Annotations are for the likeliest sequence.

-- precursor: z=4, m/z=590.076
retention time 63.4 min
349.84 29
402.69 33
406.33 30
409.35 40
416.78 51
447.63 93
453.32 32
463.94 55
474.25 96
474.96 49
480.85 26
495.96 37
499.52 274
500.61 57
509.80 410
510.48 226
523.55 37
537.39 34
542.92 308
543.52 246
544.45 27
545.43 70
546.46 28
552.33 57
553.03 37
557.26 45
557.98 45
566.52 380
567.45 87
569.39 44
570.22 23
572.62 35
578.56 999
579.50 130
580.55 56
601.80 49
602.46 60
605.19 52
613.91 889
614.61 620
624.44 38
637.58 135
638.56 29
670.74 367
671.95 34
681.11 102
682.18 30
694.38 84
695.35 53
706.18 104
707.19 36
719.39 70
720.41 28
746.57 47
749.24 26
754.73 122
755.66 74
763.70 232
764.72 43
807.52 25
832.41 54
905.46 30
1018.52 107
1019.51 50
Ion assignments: y10++ 499.52 | y11++ 542.92 | y12++ 578.56 | y13++ 613.91 | y14++ 670.74 | y14+++ 447.63 | y15++ 706.18 | y16++ 763.70 | b6 719.39 | b7 832.41 | b8++ 474.25 | b9 1018.52 | b9++ 509.80 | b10++ 566.52 | b12++ 637.58 | b13++ 681.11 | b6 M+1 720.41 | b9 M+1 1019.51
Hits:
  M[+15.9949]NKSELIDAIAASADIPKAVAGR, 98%
Chemical formula: C100H173N29O34S
Calculated monoisotopic mass: 2356.2420 Da
Matched intensity: 60%
Backbone bonds with an ion: 8 of 22
Neutral mass: 2356.275 Da

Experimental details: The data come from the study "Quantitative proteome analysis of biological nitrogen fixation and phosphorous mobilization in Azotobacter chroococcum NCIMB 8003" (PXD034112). The sample: organism: Azotobacter chroococcum; strain: NCIMB 8003; material: cells. Digestion of the proteins employed trypsin. For these measurements the instrument was Orbitrap Fusion and fragmentation was done by CID. Fragment tolerance: 0.5 m/z.